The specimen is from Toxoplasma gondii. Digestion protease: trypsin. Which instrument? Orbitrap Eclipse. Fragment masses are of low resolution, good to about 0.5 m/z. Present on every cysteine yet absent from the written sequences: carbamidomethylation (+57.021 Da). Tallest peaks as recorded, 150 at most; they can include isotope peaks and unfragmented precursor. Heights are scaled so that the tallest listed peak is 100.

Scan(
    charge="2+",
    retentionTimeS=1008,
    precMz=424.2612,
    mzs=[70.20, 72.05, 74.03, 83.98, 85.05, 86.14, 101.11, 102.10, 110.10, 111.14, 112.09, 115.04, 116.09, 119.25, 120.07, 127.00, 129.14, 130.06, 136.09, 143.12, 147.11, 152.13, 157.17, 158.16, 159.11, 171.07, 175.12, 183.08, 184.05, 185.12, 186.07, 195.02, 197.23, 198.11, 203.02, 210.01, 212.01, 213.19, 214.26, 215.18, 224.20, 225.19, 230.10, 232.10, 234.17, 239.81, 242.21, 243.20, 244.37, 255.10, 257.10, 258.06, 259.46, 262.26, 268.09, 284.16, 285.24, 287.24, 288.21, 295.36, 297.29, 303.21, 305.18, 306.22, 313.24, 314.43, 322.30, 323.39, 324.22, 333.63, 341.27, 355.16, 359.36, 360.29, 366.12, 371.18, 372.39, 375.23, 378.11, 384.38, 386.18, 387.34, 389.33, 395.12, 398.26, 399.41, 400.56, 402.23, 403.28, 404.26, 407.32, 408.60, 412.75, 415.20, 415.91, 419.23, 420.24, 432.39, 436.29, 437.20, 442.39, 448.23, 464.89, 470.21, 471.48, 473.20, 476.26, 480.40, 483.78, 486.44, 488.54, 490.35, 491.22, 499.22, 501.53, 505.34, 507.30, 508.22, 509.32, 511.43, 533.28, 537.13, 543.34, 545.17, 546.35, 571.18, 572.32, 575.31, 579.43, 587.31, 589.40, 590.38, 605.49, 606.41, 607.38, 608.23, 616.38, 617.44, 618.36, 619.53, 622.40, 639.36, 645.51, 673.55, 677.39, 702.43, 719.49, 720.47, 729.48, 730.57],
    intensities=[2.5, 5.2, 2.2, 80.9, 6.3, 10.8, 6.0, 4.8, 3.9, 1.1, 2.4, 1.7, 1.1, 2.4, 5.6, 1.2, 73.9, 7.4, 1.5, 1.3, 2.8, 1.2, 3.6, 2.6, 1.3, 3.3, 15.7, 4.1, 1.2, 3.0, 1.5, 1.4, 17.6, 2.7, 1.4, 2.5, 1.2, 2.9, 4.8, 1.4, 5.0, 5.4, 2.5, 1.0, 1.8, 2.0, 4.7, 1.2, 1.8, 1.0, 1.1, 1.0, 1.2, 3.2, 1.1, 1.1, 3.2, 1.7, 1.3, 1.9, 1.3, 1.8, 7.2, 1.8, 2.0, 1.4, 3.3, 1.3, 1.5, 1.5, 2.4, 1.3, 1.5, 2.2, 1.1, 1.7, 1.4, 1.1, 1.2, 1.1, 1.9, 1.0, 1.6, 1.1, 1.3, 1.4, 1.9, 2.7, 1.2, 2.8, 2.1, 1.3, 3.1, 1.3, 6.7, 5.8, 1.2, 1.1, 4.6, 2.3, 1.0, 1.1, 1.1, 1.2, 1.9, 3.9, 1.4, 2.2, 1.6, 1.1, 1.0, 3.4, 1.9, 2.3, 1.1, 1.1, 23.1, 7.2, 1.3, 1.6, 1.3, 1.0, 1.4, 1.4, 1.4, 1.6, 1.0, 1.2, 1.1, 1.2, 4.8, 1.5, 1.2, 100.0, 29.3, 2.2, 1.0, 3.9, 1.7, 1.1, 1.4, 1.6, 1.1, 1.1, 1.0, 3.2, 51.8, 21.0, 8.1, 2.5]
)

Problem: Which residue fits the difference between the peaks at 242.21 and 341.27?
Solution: With a residue mass of 99.07, valine (V) matches the gap of 99.06.

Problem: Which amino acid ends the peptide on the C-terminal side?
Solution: It is arginine (R).

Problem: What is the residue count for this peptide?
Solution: The peptide is 7 residues long.

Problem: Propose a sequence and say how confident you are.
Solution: KIVANFR
Match confidence: high

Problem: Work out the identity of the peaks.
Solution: Imm-V 72.05, Imm-L/I 86.14, a_1 101.11, Imm-F 120.07, y_1-H2O 157.17, y_1 175.12, a_2 214.26, b_2-H2O 224.20, b_2-NH3 225.19, b_2 242.21, y_2-NH3 305.18, y_2 322.30, b_3 341.27, y_3-NH3 419.23, y_3-NH3 isotope 420.24, y_3 436.29, y_4 507.30, y_5-NH3 589.40, y_5-NH3 isotope 590.38, y_5 606.41, y_5 isotope 607.38, y_6-NH3 702.43, y_6 719.49, y_6 isotope 720.47

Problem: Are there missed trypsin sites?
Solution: Missed sites: 1, after K1.

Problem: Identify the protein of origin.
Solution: Proteophosphoglycan ppg4, related (TGME49_224540, S8F0G0), residues 2823 to 2829.